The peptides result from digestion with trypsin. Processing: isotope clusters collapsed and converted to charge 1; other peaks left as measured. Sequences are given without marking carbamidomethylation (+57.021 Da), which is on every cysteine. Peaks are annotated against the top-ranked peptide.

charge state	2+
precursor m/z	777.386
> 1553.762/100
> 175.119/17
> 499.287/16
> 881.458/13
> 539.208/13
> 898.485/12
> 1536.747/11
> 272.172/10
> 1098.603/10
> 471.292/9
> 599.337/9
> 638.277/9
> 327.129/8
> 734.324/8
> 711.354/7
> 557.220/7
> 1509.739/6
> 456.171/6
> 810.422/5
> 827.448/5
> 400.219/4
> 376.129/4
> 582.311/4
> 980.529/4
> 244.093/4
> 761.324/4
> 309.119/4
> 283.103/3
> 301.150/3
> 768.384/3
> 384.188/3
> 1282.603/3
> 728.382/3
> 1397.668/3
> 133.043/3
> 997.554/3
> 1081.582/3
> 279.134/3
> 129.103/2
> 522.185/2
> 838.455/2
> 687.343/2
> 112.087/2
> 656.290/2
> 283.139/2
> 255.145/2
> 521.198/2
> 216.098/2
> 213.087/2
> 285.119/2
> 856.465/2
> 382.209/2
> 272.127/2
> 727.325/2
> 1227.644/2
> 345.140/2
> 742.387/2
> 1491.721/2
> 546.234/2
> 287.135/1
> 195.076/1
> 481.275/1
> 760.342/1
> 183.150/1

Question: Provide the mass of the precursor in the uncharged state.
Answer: 1552.757 Da, found by subtracting 1.00728 from the m/z and multiplying the difference by 2.

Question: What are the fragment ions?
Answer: y1 +R at 175.12, y2 +P at 272.17, y5 +NGR at 599.34, y6 +E at 728.38, y7 +V at 827.45, y8 +A at 898.49, y9 +V at 997.55, y10 +T at 1098.60, y11 +E at 1227.64, b2 +(-17.03)-QT at 213.09, b3 +N at 327.13, b4 +E at 456.17, b5 +T at 557.22, b6 +V at 656.29, b7 +A at 727.33, b12 at 1282.60, y2-NH3 at 255.15, y5-NH3 at 582.31, y6-NH3 at 711.35, y7-NH3 at 810.42, y8-NH3 at 881.46, y9-NH3 at 980.53, y10-NH3 at 1081.58, b2-H2O at 195.08, b3-H2O at 309.12, b5-H2O at 539.21, b6-H2O at 638.28, precursor-H2O++ at 768.38, precursor at 1553.76, internal TN at 216.10, internal NE at 244.09, internal TNE at 345.14, imm R-NH3 at 112.09

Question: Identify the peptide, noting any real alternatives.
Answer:
  (-17.03)-QTNETVAVENGRPR - almost certain

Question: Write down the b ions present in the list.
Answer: b2, b3, b4, b5, b6, b7 and b12.

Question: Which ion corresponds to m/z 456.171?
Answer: Assignment for m/z 456.171: b4, i.e. the first 4 residues (QTNE), charge 1+.